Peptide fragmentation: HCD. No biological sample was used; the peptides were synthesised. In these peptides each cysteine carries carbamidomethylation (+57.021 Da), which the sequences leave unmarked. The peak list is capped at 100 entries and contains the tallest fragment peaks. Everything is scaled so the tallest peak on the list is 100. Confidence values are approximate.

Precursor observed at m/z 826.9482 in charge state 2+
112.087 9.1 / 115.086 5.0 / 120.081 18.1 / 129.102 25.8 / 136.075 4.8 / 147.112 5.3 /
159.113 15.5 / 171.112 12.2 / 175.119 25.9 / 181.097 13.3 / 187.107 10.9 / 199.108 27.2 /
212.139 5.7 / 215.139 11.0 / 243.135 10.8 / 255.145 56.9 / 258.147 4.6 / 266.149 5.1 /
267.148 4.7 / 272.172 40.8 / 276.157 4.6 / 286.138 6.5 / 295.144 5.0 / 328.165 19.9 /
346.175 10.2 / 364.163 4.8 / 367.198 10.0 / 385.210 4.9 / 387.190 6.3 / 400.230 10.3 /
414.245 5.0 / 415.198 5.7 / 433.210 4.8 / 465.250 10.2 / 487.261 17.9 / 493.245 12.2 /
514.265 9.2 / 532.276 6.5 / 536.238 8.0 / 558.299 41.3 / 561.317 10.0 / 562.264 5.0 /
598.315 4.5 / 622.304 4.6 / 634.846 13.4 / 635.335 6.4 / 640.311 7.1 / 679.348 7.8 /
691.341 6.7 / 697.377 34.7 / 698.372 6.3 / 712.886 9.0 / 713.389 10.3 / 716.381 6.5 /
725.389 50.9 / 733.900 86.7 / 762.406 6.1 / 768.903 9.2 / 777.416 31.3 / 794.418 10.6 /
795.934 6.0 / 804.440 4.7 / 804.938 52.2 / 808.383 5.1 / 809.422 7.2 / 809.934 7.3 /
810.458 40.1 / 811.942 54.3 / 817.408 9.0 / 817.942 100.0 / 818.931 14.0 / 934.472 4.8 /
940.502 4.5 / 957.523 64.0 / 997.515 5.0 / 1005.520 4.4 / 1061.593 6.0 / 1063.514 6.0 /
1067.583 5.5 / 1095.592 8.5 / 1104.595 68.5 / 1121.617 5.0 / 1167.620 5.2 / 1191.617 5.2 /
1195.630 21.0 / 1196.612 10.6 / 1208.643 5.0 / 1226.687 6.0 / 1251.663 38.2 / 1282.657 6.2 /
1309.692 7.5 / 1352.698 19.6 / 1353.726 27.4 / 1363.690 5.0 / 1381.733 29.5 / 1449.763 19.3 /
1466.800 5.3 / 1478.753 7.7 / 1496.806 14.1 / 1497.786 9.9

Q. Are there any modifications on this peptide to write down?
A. No.

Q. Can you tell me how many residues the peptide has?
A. Its length is 14 residues.

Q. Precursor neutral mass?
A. Evaluating 2 × (m/z − 1.00728) gives 1651.882 Da.

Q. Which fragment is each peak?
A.
y_1	175.12
y_2	272.17
y_3	400.23
y_4	487.26
y_5	558.30
y_7(2+)	414.25
y_9	1121.62
y_9(2+)	561.32
y_10(2+)	634.85
y_12	1466.80
y_12(2+)	733.90
y_13(2+)	777.42
b_2	187.11
b_4	385.21
b_5	532.28
b_6	679.35
b_9	1095.59
b_12	1381.73
y_2-17	255.15
y_6-17	697.38
y_7-17	810.46
y_8-17	957.52
y_9-17	1104.60
y_10-17	1251.66
y_11-17	1352.70
y_12-17	1449.76
y_12-17(2+)	725.39
y_13-17(2+)	768.90
b_3-18	266.15
b_4-18	367.20
b_5-18	514.27
a_2	159.11
a_12	1353.73
precursor-18(2+)	817.94
int(PT-28)	171.11
int(PT-18)	181.10
int(PT)	199.11
int(FF-28)	267.15
int(SPT)	286.14
int(FF)	295.14
int(PTF-18)	328.17
int(PTF)	346.18
int(SPTF)	433.21
int(PTFF)	493.25
int(PTFFF)	640.31
immonium R-17	112.09
immonium F	120.08

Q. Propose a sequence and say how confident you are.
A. VSPTFFFLRASQPR [near certain]

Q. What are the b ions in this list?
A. b2, b4, b5, b6, b9 and b12.